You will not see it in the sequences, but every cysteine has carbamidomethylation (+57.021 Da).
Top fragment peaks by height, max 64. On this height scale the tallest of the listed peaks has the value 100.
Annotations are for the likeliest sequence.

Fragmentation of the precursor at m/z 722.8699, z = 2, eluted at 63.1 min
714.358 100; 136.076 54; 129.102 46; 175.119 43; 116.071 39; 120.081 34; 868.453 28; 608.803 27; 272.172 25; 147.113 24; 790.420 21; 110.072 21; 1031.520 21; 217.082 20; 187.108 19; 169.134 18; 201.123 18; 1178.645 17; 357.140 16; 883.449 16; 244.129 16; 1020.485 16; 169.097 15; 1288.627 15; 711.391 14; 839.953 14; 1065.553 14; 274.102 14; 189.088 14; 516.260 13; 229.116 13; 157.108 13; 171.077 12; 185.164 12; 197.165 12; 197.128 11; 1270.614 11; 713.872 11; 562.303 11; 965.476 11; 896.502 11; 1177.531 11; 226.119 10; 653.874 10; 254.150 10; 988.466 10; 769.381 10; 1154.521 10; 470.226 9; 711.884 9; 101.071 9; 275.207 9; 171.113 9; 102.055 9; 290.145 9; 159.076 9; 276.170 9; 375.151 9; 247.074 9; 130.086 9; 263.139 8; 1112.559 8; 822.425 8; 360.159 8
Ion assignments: y1 (175.119) | y9 (883.449) | y12 (1288.627) | b4 (562.303) | b9 (965.476) | b10 (1112.559) | b12 (1270.614) | y1-H2O (157.108) | precursor-H2O²⁺ (713.872) | precursor-NH3²⁺ (714.358) | E immonium (102.055) | F immonium (120.081) | Y immonium (136.076)
Potential peptides:
1. RYLEGFAAGFSAR: 0.90
Molecular formula: C66H97N19O18; Theoretical neutral mass: 1443.7259 Da; Matched intensity: 31%; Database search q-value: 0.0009; Precursor neutral mass: 1443.725 Da; Order not shown by the fragments: Y2-E4, G5-G9, S11-A12

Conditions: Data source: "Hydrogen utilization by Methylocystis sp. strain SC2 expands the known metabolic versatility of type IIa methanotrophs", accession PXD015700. Organism(s): Methylocystis hydrogenophila. Sample details: strain: SC2; material: cells. Proteolytic enzyme: trypsin. The measurements were made on Q Exactive.